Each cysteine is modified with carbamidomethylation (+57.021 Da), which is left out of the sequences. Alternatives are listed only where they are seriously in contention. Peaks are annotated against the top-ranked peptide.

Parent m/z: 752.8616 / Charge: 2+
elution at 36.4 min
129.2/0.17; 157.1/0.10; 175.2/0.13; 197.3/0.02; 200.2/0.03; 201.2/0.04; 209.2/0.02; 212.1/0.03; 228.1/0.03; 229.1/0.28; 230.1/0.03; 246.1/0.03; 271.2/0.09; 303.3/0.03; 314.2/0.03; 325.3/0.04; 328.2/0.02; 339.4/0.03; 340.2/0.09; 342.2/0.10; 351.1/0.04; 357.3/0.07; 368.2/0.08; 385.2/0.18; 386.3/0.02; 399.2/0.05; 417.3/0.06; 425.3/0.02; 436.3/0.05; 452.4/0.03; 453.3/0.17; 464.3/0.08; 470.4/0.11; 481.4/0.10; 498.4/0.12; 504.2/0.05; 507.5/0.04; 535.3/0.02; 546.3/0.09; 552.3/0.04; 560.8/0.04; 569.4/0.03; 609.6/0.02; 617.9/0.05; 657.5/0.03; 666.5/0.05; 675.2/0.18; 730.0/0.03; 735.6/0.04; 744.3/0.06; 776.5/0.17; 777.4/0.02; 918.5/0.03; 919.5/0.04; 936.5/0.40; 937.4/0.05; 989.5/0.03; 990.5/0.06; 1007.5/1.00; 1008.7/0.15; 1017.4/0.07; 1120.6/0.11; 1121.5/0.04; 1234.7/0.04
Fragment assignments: 175.2 is y1 +R, 303.3 is y2 +K, 417.3 is y3 +N, 546.3 is y4 +E, 776.5 is y6 +TE, 936.5 is y7 +C, 1007.5 is y8 +A, 1120.6 is y9 +I, 560.8 is y9(2+), 1234.7 is y10 +N, 617.9 is y10(2+), 157.1 is b2 +GV, 271.2 is b3 +N, 385.2 is b4 +N, 498.4 is b5 +I, 569.4 is b6 +A, 399.2 is y3-18, 918.5 is y7-18, 919.5 is y7-17, 989.5 is y8-18, 990.5 is y8-17, 368.2 is b4-17, 481.4 is b5-17, 552.3 is b6-17, 129.2 is a2, 357.3 is a4, 470.4 is a5, 675.2 is y11(2+) or y5, 386.3 is b4 isotope, 777.4 is y6 isotope, 937.4 is y7 isotope, 1008.7 is y8 isotope, 1121.5 is y9 isotope
Suggested sequence: GVNNIACTEENKR
Confidence: 0.99
Modified residues: only the fixed ones
Formula: C59H101N21O23S
Precursor mass error: -0.9 ppm
Matched intensity: 70%
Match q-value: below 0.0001
Source protein: DNA-directed RNA polymerase (SPN3US_0034, G5DEC7)
Residues: 322-334
Stretches of unproven order: G1-V2, T8-E9

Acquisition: Sample: Salmonella phage SPN3US. Sample details: material: cells; medium: M9CA medium with glucose. The enzyme used for digestion was trypsin. Instrument: Orbitrap Fusion Lumos. Fragments were measured at unit resolution, so match them within 0.5 m/z.